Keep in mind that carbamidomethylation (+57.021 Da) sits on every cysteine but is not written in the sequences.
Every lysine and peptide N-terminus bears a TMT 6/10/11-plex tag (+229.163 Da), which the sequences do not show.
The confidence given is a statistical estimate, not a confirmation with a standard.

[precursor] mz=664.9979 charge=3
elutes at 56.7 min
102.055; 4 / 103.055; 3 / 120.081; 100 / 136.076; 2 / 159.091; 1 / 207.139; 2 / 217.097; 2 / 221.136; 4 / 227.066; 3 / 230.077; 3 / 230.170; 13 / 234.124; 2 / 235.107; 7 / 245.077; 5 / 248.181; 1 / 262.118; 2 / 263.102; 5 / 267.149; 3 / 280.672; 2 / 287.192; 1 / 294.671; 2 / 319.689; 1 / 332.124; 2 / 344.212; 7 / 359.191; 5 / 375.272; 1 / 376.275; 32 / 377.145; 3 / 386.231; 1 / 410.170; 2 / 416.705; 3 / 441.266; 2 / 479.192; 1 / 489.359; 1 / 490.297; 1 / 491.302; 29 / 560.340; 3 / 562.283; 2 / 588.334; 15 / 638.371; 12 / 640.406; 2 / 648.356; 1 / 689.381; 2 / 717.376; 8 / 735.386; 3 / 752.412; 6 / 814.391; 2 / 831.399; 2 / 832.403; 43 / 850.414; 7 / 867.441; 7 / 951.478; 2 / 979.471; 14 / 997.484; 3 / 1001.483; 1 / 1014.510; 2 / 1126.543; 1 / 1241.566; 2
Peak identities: 376.275 (y1 +K), 491.302 (y2 +D), 638.371 (y3 +F), 319.689 (y3(2+)), 752.412 (y4 +N), 867.441 (y5 +N[Deamidated]), 1014.510 (y6 +F), 287.192 (b1 +G), 344.212 (b2 +G), 441.266 (b3 +P), 588.334 (b4 +F), 717.376 (b5 +E), 832.403 (b6 +D), 979.471 (b7 +F), 1126.543 (b8 +F), 1241.566 (b9 +N[Deamidated]), 735.386 (y4-NH3), 850.414 (y5-NH3), 997.484 (y6-NH3), 814.391 (b6-H2O), 560.340 (a4), 689.381 (a5), 951.478 (a7), 227.066 (ED-H2O internal), 230.077 (N[Deamidated]N internal), 234.124 (NF-CO internal), 235.107 (DF-CO internal), 245.077 (ED internal), 262.118 (NF internal), 263.102 (DF internal), 377.145 (FN[Deamidated]N internal), 410.170 (DFF internal), 102.055 (immonium E), 120.081 (immonium F), 230.170 (intact tag)
Possible sequences:
1. GGPFEDFFN[Deamidated]NFDK 0.98
Mods: deamidation on N9 | Calculated monoisotopic mass: 1991.9671 Da | Error: +2.4 ppm | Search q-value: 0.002 | Protein match: Probable periplasmic serine endoprotease DegP-like (DQK91_11640, A0A6P1ZI47) | Species: Oceanidesulfovibrio marinus | Observed mass: 1991.972 Da | Residues whose order the peaks leave open: none

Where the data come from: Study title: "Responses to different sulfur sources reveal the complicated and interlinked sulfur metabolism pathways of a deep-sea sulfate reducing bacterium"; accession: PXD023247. The sample derives from Oceanidesulfovibrio marinus. Sample details: run type: fraction series; strain: CS1; material: cells. The digestion used trypsin. The instrument in this experiment was Q Exactive Plus; ions were fragmented by HCD.